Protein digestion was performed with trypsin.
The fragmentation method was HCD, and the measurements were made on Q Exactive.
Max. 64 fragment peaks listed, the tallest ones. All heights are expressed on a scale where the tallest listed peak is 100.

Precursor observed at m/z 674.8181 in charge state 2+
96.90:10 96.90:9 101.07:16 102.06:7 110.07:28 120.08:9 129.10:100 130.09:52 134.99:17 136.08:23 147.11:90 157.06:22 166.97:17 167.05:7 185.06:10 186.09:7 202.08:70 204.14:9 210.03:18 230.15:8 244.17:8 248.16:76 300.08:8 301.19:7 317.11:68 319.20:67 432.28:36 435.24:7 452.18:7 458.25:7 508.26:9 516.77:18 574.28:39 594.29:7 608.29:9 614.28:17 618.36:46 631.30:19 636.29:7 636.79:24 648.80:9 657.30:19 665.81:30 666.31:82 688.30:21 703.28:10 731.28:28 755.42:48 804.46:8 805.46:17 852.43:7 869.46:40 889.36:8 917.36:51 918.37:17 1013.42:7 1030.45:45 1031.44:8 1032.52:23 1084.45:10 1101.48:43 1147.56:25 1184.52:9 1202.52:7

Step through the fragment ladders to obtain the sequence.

The precursor ion at m/z 674.8181 carries charge 2+, so its neutral mass is 1347.622 Da.

y ions in order from the C-terminus, measured from water plus a proton (19.018):
y1 147.11: +128.09 = K
y2 248.16: +101.05 = T
y3 319.20: +71.04 = A
y4 432.28: +113.08 = L/I
y5 618.36: +186.08 = W
y6 755.42: +137.06 = H
y7 869.46: +114.04 = N
y8 1032.52: +163.06 = Y
y9 1147.56: +115.04 = D
Whole peptide (MH+) minus the last y ion: 201.07 = tentatively N + S, order unknown

b series, N-terminal residue first, counted from a proton (1.007):
b2 202.08: +201.07 = tentatively N + S, order unknown
b3 317.11: +115.03 = D
b ion 731.28: +414.17 = an open gap
b ion 917.36: +186.08 = W
b ion 1030.45: +113.09 = L/I
b ion 1101.48: +71.03 = A
b ion 1202.52: +101.04 = T
Final b -> MH+ less water: 128.10 = K

Sequence with mass gaps: [gap 201.07]DYNHWLATK. L = Leu or Ile.

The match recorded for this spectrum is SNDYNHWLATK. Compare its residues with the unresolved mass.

201.07 = SN (calculated 201.075)
The peptide's calculated mass is 1347.621 Da.

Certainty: 99%
Annotated peaks: 147.11 (y1), 248.16 (y2), 319.20 (y3), 432.28 (y4), 618.36 (y5), 755.42 (y6), 869.46 (y7), 435.24 (y7^2), 1032.52 (y8), 516.77 (y8^2), 1147.56 (y9), 574.28 (y9^2), 631.30 (y10^2), 202.08 (b2), 317.11 (b3), 731.28 (b6), 917.36 (b7), 1030.45 (b8), 1101.48 (b9), 1202.52 (b10), 129.10 (y1-H2O), 130.09 (y1-NH3), 230.15 (y2-H2O), 301.19 (y3-H2O), 852.43 (y7-NH3), 508.26 (y8-NH3^2), 185.06 (b2-NH3), 300.08 (b3-NH3), 1013.42 (b8-NH3), 1084.45 (b9-NH3), 1184.52 (b10-H2O), 889.36 (a7), 666.31 (precursor-NH3^2), 110.07 (immonium H), 136.08 (immonium Y)